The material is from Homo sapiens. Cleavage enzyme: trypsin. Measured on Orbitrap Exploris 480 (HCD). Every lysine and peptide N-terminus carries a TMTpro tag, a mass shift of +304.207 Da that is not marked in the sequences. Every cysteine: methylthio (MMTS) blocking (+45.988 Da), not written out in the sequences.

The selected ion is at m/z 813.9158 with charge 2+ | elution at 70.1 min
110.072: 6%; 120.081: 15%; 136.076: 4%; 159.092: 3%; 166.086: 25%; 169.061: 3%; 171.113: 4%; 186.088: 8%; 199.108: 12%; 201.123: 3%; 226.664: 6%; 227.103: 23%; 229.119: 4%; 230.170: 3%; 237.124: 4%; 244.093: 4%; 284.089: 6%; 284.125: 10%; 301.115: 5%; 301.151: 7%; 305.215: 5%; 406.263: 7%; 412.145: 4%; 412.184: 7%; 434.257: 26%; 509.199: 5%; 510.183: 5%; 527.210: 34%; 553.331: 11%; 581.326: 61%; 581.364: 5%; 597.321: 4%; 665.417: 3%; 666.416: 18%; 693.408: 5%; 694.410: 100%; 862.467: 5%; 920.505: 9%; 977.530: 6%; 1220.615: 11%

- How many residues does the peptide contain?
  It has 12 residues.

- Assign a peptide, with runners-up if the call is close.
  EFLPEGQDIGAF
Certainty: confident

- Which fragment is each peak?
  y1+ +F 166.086 | y2+ +A 237.124 | b1+ +E 434.257 | b2+ +F 581.326 | b3+ +L 694.410 | b5+ +PE 920.505 | b6+ +G 977.530 | b8+ +QD 1220.615 | a1+ 406.263 | a2+ 553.331 | a3+ 666.416 | int(IG) 171.113 | int(GQ) 186.088 | int(PE-CO) 199.108 | int(DI-CO) 201.123 | int(PE) 227.103 | int(DI) 229.119 | int(QD) 244.093 | int(PEG) 284.125 | int(GQD) 301.115 | int(PEGQ) 412.184 | int(PEGQD) 527.210 | immonium F 120.081 | whole tag 305.215

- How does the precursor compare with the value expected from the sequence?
  By calculation the m/z is 813.9204, which means an error of -5.6 ppm.

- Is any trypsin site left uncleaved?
  Count: 0.